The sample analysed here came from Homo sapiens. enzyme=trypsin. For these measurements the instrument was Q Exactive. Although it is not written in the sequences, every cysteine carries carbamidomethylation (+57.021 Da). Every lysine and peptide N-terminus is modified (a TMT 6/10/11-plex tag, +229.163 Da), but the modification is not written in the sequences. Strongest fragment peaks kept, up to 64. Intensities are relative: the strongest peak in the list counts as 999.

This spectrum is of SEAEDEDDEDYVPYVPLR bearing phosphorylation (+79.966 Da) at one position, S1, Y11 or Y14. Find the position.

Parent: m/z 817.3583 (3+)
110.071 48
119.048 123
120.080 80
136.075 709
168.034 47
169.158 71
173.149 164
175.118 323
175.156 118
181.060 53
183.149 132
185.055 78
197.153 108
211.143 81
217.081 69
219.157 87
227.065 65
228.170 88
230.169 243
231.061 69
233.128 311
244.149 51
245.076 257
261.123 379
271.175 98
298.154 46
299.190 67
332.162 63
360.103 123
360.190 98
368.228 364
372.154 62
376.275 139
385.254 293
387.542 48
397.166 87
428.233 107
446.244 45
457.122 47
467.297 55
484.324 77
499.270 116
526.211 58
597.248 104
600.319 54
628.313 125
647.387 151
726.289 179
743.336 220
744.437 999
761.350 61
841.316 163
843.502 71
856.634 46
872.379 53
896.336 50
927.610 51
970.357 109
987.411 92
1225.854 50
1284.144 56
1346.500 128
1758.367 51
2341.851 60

The evidence from b(4) at 726.289, b(5) at 841.316 and b(6) at 970.357 fits S1 and not Y11. The site that agrees with b(4) at 726.289, y(6) at 744.437 and b(5) at 841.316 is S1 and not Y14. Localized to S1: S[Phospho]EAEDEDDEDYVPYVPLR.

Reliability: very strong
Matched peaks: 744.437 = y(6), 136.075 = imm Y, 261.123 = internal PY, 368.228 = y(3)-NH3, 175.118 = y(1), 233.128 = internal PY-CO, 385.254 = y(3), 245.076 = internal ED, 230.169 = tag ion, 743.336 = b(5)-H3PO4, 726.289 = b(4), 841.316 = b(5), 647.387 = y(5), 183.149 = internal PL-CO, 1346.500 = b(10)-H3PO4, 628.313 = b(4)-H3PO4, 360.103 = internal DED, 499.270 = b(3)-H3PO4, 970.357 = b(6), 428.233 = b(2)-H3PO4, 597.248 = b(3), 360.190 = internal YVP, 271.175 = y(2)-NH3, 987.411 = b(7)-H3PO4, 397.166 = b(1), 211.143 = internal PL, 484.324 = y(4), 843.502 = y(7), 217.081 = internal ED-CO, 231.061 = internal DD, 227.065 = internal ED-H2O, 526.211 = b(2), 467.297 = y(4)-NH3, 872.379 = b(6)-H3PO4